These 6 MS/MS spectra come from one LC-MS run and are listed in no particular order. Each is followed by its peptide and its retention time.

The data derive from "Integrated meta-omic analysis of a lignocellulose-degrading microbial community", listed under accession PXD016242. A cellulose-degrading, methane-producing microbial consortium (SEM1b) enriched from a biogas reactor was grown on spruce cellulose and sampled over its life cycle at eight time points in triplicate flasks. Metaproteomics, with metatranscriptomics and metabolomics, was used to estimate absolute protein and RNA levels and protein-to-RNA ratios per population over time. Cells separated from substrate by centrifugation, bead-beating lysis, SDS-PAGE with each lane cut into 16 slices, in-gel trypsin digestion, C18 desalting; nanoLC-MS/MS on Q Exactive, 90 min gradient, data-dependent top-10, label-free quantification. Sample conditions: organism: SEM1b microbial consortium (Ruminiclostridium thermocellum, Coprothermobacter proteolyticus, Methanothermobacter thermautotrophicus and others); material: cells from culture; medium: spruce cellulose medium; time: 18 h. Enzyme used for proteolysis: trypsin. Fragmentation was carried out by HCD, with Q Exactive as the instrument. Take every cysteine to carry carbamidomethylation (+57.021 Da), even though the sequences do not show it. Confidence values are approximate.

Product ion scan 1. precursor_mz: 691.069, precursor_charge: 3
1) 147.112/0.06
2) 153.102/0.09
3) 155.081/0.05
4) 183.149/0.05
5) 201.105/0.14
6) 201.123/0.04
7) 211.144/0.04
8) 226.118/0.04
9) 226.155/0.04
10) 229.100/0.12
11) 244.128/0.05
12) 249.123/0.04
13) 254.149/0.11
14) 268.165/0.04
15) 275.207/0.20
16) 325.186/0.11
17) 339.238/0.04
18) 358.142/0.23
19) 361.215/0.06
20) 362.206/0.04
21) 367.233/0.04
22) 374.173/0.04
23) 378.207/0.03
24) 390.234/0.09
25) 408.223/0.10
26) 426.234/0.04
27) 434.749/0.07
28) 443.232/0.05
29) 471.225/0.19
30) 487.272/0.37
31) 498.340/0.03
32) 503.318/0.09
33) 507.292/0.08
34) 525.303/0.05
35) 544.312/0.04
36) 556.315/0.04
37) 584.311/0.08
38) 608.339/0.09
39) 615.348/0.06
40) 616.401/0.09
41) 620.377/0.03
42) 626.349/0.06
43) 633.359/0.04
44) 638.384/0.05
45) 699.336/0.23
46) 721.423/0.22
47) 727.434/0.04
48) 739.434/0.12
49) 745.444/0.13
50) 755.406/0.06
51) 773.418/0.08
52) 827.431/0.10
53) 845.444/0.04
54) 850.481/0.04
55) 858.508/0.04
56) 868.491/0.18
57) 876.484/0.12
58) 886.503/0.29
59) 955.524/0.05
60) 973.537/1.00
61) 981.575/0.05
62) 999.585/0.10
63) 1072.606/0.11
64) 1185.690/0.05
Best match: LPGVATVTFLVPMELLDKK
Confidence: confident, 98%
Annotated peaks: {"973.54": "y8", "487.27": "y8++", "886.50": "b9", "358.14": "internal-PME", "699.34": "internal-PMELLD", "721.42": "b8-H2O", "275.21": "y2", "471.23": "internal-PMEL", "868.49": "b9-H2O", "201.11": "internal-PM-CO", "745.44": "y6", "876.48": "y7", "229.10": "internal-PM", "739.43": "b8", "1072.61": "y9", "325.19": "internal-PGVA", "254.15": "internal-PGV", "999.59": "b10", "390.23": "y3", "503.32": "y4", "616.40": "y5", "584.31": "internal-PMELL", "147.11": "y1", "155.08": "internal-PG", "525.30": "internal-PGVATV", "1185.69": "y10", "955.52": "y8-H2O", "244.13": "internal-DK", "638.38": "b7", "981.58": "b10-H2O", "183.15": "a2", "426.23": "internal-PGVAT", "374.17": "internal-MEL", "211.14": "b2", "339.24": "a4", "268.17": "b3", "249.12": "internal-TF", "858.51": "a9", "367.23": "b4", "727.43": "y6-H2O", "362.21": "internal-TFL", "201.12": "internal-TV", "620.38": "b7-H2O"}
RT (min): 49.1

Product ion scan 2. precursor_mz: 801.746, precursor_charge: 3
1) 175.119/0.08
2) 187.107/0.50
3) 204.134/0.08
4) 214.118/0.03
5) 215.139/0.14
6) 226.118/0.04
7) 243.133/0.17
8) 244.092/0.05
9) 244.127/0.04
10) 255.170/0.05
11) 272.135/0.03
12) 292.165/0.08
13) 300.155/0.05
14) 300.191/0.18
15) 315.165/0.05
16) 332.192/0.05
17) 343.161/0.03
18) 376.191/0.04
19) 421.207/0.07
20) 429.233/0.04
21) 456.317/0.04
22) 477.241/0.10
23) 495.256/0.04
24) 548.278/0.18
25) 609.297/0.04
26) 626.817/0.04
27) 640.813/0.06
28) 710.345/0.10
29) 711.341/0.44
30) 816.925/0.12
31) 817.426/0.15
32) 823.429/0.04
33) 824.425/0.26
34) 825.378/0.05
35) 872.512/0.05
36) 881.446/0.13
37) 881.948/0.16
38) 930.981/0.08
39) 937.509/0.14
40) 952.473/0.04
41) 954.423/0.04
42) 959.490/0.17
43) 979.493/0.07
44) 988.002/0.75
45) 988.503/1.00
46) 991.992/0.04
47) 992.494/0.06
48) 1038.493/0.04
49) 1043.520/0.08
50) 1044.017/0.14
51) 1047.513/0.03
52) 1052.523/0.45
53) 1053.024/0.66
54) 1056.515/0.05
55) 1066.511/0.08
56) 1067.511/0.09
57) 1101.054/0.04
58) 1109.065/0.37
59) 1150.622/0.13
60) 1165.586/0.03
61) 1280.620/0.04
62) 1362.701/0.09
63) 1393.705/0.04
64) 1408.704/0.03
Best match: SVLEGGVENRPDNVLIYATSNR
Confidence: confident, 99%
Annotated peaks: {"988.50": "y18++ isotope", "988.00": "y18++", "1053.02": "y19++ isotope", "187.11": "b2", "1052.52": "y19++", "711.34": "y6", "1109.07": "y20++", "824.43": "y7", "300.19": "b3", "548.28": "y5", "243.13": "internal-LE", "959.49": "y17++", "881.95": "y15++ isotope", "817.43": "y14++ isotope", "1044.02": "y19-NH3++", "215.14": "internal-LE-CO", "937.51": "y8", "1150.62": "y10", "881.45": "y15++", "816.93": "y14++", "477.24": "y4", "1362.70": "y12", "1043.52": "y19-H2O++", "930.98": "y16++", "175.12": "y1", "979.49": "y18-NH3++", "300.16": "internal-LEG", "244.09": "internal-EN", "429.23": "b4", "376.19": "y3", "343.16": "internal-VEN", "214.12": "internal-NV", "272.14": "y2-NH3"}
RT (min): 23.7

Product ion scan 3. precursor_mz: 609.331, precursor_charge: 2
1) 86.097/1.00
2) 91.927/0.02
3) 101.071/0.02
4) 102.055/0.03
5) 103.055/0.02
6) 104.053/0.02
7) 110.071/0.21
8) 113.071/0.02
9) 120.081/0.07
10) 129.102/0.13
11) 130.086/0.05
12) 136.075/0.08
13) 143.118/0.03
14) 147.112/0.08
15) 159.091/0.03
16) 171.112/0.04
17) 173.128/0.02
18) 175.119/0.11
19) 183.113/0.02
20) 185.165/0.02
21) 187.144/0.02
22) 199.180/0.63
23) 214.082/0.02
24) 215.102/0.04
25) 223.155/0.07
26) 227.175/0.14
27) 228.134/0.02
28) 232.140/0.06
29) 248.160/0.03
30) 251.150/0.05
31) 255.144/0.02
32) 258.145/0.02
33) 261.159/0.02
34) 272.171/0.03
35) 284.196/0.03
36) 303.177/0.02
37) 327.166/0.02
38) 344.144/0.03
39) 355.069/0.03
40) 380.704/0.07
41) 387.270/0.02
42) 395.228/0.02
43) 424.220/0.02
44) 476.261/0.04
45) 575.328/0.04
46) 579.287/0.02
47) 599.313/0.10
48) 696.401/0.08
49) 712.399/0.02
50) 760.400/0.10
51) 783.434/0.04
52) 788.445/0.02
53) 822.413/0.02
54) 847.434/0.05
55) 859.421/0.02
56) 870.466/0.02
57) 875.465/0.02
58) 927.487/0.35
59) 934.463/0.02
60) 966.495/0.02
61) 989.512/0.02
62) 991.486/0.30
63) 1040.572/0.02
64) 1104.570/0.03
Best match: IIGSSPEM(ox)LVR
Confidence: confident, 99%
Annotated peaks: {"86.10": "immonium L/I", "199.18": "a2", "927.49": "y9-CH4SO", "991.49": "y9", "227.18": "b2", "175.12": "y1", "760.40": "y6", "696.40": "y6-CH4SO", "380.70": "y6++", "847.43": "y7", "783.43": "y7-CH4SO", "171.11": "internal-IG", "143.12": "internal-IG-CO", "284.20": "b3", "102.06": "immonium E", "1104.57": "y10", "934.46": "y8", "1040.57": "y10-CH4SO", "870.47": "y8-CH4SO", "424.22": "y7++", "258.15": "internal-IGS", "387.27": "y3", "104.05": "immonium M"}
RT (min): 16.4

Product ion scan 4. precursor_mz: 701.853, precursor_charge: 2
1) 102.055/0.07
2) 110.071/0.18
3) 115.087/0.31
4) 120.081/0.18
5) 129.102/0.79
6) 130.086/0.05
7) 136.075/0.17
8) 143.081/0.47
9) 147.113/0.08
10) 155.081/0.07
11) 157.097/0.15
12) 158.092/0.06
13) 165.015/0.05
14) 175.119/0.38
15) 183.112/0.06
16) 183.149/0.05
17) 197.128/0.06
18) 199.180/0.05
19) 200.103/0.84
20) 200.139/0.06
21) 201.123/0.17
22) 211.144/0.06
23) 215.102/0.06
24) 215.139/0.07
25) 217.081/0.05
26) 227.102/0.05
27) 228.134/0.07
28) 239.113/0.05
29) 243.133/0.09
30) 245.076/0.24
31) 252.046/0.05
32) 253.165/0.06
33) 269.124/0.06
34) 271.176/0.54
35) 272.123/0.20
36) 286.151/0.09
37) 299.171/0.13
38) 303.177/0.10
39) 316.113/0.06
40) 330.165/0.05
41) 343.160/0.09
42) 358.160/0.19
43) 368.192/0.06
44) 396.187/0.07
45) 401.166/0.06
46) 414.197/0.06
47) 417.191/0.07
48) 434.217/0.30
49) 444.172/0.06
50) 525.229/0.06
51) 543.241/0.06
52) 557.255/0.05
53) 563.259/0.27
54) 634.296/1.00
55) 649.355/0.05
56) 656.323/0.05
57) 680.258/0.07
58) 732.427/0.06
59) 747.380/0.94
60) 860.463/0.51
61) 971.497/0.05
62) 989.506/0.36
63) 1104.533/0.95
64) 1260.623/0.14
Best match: AAGVDELIAEMQR
Confidence: confident, 99%
Annotated peaks: {"634.30": "y5", "1104.53": "y9", "747.38": "y6", "200.10": "b3", "129.10": "internal-GV-CO", "271.18": "a4", "860.46": "y7", "143.08": "b2", "175.12": "y1", "989.51": "y8", "115.09": "a2", "434.22": "y3", "563.26": "y4", "245.08": "internal-DE", "272.12": "internal-GVD", "358.16": "internal-DEL", "157.10": "internal-GV", "1260.62": "y11", "299.17": "b4", "303.18": "y2", "286.15": "y2-NH3", "343.16": "internal-AGVD", "243.13": "internal-EL", "102.06": "immonium E", "228.13": "internal-AGV", "215.14": "internal-EL-CO", "417.19": "y3-NH3", "396.19": "b5-H2O", "414.20": "b5", "401.17": "internal-GVDE", "215.10": "internal-VD", "525.23": "b6-H2O", "543.24": "b6", "158.09": "y1-NH3", "656.32": "b7", "217.08": "internal-DE-CO", "971.50": "y8-H2O"}
RT (min): 32.7

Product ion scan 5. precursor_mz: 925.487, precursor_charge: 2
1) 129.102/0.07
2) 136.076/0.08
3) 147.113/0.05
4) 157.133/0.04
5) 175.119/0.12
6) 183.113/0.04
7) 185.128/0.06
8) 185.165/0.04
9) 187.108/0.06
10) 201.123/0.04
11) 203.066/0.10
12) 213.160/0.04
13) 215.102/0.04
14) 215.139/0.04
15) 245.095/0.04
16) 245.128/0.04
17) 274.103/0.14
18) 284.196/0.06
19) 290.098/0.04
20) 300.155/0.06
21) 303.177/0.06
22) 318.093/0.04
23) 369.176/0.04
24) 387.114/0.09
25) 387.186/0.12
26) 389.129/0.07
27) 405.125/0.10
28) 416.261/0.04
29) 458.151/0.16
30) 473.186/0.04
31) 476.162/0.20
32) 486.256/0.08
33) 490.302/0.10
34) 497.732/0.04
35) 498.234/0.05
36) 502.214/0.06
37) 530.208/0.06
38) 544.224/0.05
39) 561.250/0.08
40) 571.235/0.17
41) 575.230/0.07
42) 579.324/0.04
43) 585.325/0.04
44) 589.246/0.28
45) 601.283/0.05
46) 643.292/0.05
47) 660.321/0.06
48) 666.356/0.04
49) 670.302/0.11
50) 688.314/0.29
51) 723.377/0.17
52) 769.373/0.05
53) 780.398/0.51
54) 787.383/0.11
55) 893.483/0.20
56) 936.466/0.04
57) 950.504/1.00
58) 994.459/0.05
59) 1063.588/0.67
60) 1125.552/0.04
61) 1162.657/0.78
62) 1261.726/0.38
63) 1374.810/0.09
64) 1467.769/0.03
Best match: SDSDALVVIGIGGSYLGAR
Confidence: confident, 99%
Annotated peaks: {"950.50": "y10", "1162.66": "y12", "1063.59": "y11", "780.40": "y8", "1261.73": "y13", "688.31": "b7", "589.25": "b6", "476.16": "b5", "893.48": "y9", "571.24": "b6-H2O", "723.38": "y7", "458.15": "b5-H2O", "274.10": "internal-SDA", "175.12": "y1", "387.19": "internal-SDAL", "787.38": "b8", "670.30": "b7-H2O", "203.07": "b2", "405.13": "b4", "387.11": "b4-H2O", "1374.81": "y14", "561.25": "a6", "136.08": "immonium Y", "389.13": "internal-DSDA", "284.20": "internal-ALV", "300.16": "internal-DAL", "303.18": "y3", "185.13": "internal-AL", "660.32": "a7", "769.37": "b8-H2O", "213.16": "internal-LV", "666.36": "y6", "185.17": "internal-LV-CO", "416.26": "y4", "579.32": "y5", "318.09": "internal-DSD", "157.13": "internal-AL-CO", "290.10": "b3"}
RT (min): 44.1

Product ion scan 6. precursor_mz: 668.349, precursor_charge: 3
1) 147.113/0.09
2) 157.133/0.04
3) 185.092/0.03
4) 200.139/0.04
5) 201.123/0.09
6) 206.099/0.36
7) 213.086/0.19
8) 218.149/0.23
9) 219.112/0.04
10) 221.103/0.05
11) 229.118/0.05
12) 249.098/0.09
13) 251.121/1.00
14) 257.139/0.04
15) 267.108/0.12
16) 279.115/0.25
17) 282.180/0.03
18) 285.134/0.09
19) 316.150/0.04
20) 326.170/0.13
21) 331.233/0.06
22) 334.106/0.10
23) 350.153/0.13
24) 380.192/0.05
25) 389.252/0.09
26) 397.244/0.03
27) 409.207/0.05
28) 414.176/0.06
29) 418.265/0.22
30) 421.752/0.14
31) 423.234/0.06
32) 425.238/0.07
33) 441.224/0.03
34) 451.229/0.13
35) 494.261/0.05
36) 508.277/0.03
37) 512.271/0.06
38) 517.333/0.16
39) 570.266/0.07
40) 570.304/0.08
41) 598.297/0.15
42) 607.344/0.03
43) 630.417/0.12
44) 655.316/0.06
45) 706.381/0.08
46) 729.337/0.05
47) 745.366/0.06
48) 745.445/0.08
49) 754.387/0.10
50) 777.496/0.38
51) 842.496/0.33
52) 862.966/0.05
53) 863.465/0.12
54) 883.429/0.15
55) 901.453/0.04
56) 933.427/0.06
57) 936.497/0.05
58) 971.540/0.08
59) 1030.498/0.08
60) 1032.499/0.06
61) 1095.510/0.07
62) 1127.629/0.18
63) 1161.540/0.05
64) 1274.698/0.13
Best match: MFAIEHFGVEPDIVSIAK
Confidence: confident, 99%
Annotated peaks: {"251.12": "a2", "842.50": "y8", "279.12": "b2", "218.15": "y2", "418.27": "y4", "213.09": "internal-PD", "1127.63": "y11", "517.33": "y5", "421.75": "y8++", "326.17": "internal-VEP", "350.15": "b3", "451.23": "internal-AIEH", "1274.70": "y12", "630.42": "y6", "267.11": "internal-EH", "147.11": "y1", "201.12": "y2-NH3", "285.13": "internal-HF", "249.10": "internal-EH-H2O", "745.45": "y7", "706.38": "y13++", "971.54": "y9", "425.24": "internal-PDIV", "1032.50": "b9", "933.43": "b8", "331.23": "y3", "512.27": "internal-PDIVS", "414.18": "internal-EHF", "936.50": "y17++", "380.19": "internal-IEH", "229.12": "internal-VE", "862.97": "y16++", "1161.54": "b10", "729.34": "b6", "257.14": "internal-HF-CO", "219.11": "internal-FA", "200.14": "y2-H2O", "441.22": "internal-HFGV", "185.09": "internal-PD-CO"}
RT (min): 36.9